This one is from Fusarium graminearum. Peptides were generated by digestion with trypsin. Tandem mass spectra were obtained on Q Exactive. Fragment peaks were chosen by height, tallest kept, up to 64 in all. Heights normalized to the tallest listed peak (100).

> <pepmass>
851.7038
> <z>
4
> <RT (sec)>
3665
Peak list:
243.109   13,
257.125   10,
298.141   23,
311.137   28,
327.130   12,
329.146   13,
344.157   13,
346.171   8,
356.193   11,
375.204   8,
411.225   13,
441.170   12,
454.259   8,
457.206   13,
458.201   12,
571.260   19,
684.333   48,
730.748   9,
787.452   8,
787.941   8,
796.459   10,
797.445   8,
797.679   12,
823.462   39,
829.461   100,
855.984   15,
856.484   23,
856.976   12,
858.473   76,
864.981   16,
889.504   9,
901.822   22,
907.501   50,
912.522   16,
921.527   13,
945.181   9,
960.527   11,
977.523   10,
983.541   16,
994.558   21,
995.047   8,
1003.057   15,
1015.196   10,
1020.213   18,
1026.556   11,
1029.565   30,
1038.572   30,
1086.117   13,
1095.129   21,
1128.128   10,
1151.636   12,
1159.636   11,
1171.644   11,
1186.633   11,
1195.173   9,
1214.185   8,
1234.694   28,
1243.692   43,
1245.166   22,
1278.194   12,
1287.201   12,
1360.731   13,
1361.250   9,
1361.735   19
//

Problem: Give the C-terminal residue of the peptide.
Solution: The residue is arginine (R).

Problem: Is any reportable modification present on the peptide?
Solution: Yes. To report: acetylation on the N-terminus.

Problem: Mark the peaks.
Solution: 907.501 y8, 454.259 y8(2+), 796.459 y14(2+), 864.981 y15(2+) +H, 921.527 y16(2+) +L, 1003.057 y17(2+) +Y, 1038.572 y18(2+) +A, 1095.129 y19(2+) +L, 1159.636 y20(2+) +E, 1195.173 y21(2+) +A, 1243.692 y22(2+) +P, 829.461 y22(3+), 1287.201 y23(2+) +S, 858.473 y23(3+), 1360.731 y24(2+) +F, 945.181 y25(3+) +L, 329.146 b3 +[+42.0106]-ASQ, 457.206 b4 +Q, 684.333 b6 +NL, 889.504 y8-18, 787.452 y14-18(2+), 787.941 y14-17(2+), 855.984 y15-18(2+), 856.484 y15-17(2+), 912.522 y16-18(2+), 994.558 y17-17(2+), 1029.565 y18-18(2+), 1086.117 y19-18(2+), 1186.633 y21-17(2+), 1234.694 y22-18(2+), 1278.194 y23-18(2+), 311.137 b3-18, 243.109 QN internal, 257.125 QQ internal, 298.141 PAE internal, 344.157 SQQ internal, 356.193 QNL internal, 375.204 NLF internal, 411.225 PAEL internal, 458.201 SQQN internal

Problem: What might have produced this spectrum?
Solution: [+42.0106]-ASQQNLFSPAELAYLHQSLSLRPPIRPDGR, probability 99%

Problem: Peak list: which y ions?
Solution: y8, y14, y15, y16, y17, y18, y19, y20, y21, y22, y23, y24 and y25.

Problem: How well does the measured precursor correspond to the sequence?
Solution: The error is +1.9 ppm, given a calculated m/z of 851.7022.